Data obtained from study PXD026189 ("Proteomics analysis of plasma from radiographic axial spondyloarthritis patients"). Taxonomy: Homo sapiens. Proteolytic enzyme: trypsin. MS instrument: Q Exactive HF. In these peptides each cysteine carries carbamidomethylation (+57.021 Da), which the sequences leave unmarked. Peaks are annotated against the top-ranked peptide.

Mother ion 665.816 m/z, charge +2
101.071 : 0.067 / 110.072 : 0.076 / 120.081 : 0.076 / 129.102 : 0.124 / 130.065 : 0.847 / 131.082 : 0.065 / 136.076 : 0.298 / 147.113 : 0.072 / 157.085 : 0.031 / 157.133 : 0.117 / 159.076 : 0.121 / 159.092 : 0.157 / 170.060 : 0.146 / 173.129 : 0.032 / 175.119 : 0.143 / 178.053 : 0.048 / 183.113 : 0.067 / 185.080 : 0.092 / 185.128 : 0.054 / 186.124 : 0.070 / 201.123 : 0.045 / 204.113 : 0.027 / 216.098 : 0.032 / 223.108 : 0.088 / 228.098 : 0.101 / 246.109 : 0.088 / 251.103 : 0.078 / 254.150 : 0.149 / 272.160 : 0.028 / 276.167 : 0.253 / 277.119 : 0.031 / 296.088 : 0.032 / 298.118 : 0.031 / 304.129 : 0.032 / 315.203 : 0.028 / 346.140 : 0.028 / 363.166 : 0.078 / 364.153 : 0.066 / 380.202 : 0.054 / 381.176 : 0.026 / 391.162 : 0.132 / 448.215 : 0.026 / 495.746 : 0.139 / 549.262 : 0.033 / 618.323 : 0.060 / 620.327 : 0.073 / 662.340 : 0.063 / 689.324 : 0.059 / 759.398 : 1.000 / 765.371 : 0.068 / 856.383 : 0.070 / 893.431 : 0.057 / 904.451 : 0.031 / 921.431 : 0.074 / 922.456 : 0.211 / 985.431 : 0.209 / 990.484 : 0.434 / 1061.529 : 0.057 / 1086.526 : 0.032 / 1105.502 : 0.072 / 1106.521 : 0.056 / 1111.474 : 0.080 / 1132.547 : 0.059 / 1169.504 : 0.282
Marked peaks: 175.12 y1 | 276.17 y2 | 448.22 y4 | 549.26 y5 | 662.34 y6 | 759.40 y7 | 380.20 y7^2 | 922.46 y8 | 159.08 b2 | 246.11 b3 | 904.45 y8-H2O | 228.10 b3-H2O | 391.16 b4-H2O | 131.08 a2 | 254.15 internal LTG-H2O | 272.16 internal LTG | 136.08 Imm-Y
Proposed peptide: SASYYPLTGDTR, 99%
Mods: none
Molecular formula: C58H87N15O21
Theoretical neutral mass: 1329.6201 Da
Matched intensity: 38%
Bonds covered: 9 of 11
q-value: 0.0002
From protein: Apolipoprotein B-100 (APOB, P04114)
Position in protein: 989-1000
Order not shown by the fragments: S1-A2, G9-D10